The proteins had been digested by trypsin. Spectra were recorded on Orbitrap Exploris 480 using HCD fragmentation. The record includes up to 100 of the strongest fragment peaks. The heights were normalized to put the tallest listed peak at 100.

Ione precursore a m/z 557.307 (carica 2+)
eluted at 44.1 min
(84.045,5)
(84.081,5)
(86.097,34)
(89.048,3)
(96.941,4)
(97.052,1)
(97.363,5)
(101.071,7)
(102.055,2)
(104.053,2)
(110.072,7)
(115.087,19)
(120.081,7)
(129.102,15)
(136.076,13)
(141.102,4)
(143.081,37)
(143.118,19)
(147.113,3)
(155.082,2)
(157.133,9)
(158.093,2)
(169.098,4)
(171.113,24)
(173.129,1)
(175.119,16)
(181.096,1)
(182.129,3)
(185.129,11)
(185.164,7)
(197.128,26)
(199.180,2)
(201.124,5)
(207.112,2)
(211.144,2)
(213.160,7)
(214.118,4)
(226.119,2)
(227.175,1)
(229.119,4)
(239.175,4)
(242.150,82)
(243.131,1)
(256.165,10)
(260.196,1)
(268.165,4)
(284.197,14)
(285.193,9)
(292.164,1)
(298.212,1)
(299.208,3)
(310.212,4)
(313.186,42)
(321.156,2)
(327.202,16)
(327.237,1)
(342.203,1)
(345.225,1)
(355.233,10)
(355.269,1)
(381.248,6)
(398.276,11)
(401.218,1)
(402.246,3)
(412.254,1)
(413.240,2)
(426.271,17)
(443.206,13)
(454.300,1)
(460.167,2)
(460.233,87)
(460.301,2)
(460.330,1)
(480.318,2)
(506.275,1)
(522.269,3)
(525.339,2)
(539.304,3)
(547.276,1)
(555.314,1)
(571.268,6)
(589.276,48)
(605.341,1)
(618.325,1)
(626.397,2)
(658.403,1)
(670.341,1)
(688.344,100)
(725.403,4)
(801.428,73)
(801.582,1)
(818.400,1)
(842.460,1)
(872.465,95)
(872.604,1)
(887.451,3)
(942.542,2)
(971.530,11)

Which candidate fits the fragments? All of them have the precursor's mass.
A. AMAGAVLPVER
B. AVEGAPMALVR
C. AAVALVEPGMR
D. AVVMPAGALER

AAVALVEPGMR, listed as C. Matching b and y ions: 1 for A, 2 for B, 13 for C and 3 for D.

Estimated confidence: confident, 99%
Identified fragments:
* 84.045 = imm E-H2O
* 86.097 = imm L/I
* 102.055 = imm E
* 104.053 = imm M
* 115.087 = a2
* 143.081 = b2
* 143.118 = AV-CO internal
* 155.082 = PG internal
* 157.133 = AL-CO internal
* 158.093 = y1-NH3
* 171.113 = AV internal
* 175.119 = y1
* 185.129 = AL internal
* 185.164 = LV-CO internal
* 201.124 = VE-CO internal
* 213.160 = LV internal
* 229.119 = VE internal
* 242.150 = b3
* 284.197 = VAL internal
* 285.193 = a4
* 313.186 = b4
* 342.203 = LVE internal
* 355.233 = AVAL internal
* 398.276 = a5
* 401.218 = y7++
* 413.240 = ALVE internal
* 426.271 = b5
* 443.206 = y4-NH3
* 460.233 = y4
* 525.339 = b6
* 571.268 = y5-H2O
* 589.276 = y5
* 688.344 = y6
* 801.428 = y7
* 872.465 = y8
* 971.530 = y9